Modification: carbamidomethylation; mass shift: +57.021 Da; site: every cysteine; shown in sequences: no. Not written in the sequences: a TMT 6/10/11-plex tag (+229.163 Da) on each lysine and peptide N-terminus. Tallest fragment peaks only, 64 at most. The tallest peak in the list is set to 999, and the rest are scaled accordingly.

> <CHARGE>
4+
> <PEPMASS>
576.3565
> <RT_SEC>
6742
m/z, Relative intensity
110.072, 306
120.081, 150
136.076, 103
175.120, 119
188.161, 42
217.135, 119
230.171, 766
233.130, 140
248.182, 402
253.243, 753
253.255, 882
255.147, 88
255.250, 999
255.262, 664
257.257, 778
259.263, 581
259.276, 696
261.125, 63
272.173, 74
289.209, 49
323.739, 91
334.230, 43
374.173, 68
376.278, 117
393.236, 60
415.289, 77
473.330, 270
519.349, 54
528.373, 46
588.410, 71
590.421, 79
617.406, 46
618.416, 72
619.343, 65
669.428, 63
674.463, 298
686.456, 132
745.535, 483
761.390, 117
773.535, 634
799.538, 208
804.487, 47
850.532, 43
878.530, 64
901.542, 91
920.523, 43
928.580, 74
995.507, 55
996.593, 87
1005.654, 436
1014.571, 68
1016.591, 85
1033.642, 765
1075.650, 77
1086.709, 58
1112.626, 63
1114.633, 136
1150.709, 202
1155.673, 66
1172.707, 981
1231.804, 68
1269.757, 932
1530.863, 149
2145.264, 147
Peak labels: 175.120 = y1+; 272.173 = y2+; 686.456 = y4+; 799.538 = y5+; 928.580 = y6+; 1075.650 = y7+; 1172.707 = y8+; 1269.757 = y9+; 674.463 = b2+; 773.535 = b3+; 1033.642 = b5+; 255.147 = y2-NH3+; 669.428 = y4-NH3+; 1155.673 = y8-NH3+; 289.209 = a1+; 745.535 = a3+; 1005.654 = a5+; 374.173 = internal-PFE; 528.373 = internal-LGK; 901.542 = internal-PFELGK; 120.081 = Imm-F; 136.076 = Imm-Y; 230.171 = tag ion
Best hit: SKVPYPPFELGKPR
Estimated confidence: confident
Other candidates: none found
Theoretical neutral mass: 2301.3818 Da
Share of listed intensity explained: 43%
Bonds covered: 10 of 13
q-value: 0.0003
Protein match: Sidoreflexin (MGAL_10B056904, A0A8B6FBT1)
Location: 22-35

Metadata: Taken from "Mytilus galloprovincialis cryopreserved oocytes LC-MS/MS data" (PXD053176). Sample from Mytilus galloprovincialis. Protease used: trypsin. Instrument used: LTQ Orbitrap Elite.